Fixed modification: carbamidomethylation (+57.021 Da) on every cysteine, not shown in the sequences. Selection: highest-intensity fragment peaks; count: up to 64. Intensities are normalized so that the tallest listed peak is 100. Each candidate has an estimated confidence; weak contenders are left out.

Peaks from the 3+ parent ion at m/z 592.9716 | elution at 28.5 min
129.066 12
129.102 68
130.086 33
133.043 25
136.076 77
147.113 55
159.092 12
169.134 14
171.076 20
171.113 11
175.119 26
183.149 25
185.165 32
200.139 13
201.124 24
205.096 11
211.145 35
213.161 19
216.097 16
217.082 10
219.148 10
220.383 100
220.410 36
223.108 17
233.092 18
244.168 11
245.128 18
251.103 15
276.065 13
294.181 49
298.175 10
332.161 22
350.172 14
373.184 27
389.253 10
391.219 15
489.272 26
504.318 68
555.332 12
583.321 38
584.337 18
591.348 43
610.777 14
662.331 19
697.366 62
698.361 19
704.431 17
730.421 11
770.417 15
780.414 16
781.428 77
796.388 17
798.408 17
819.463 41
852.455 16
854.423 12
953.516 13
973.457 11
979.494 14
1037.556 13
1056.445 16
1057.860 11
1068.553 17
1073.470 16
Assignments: y1 +K = 147.113 | y2 +F = 294.181 | y4 +PL = 504.318 | y5 +S = 591.348 | y6 +I = 704.431 | y7 +D = 819.463 | y8 +C = 979.494 | b2 +TD = 217.082 | b3 +R = 373.184 | b5 +PL = 583.321 | b6 +N = 697.366 | b7 +T = 798.408 | b9 +CD = 1073.470 | y1-H2O = 129.102 | y1-NH3 = 130.086 | y3-H2O = 389.253 | b9-NH3 = 1056.445 | a7 = 770.417 | internal ISP = 298.175 | C(cam) immonium = 133.043
Top hit: TDRPLNTCDISPLFK - secure
Matched intensity: 40%
Bonds covered: 11 of 14
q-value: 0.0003

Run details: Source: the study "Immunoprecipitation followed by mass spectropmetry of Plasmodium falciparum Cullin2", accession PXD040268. The sample originates from Plasmodium falciparum 3D7. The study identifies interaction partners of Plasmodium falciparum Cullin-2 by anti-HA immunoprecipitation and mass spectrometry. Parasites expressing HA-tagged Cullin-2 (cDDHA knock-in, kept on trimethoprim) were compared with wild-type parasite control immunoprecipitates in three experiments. Conditions of this sample: material: asexual blood-stage parasites (saponin-isolated); genotype: PfCullin-2-cDDHA knock-in (HA-tagged); treatment: bait PfCullin-2-HA; extract: anti-HA immunoprecipitate. The protease here was trypsin. Instrument: Q Exactive HF (fragmentation by HCD).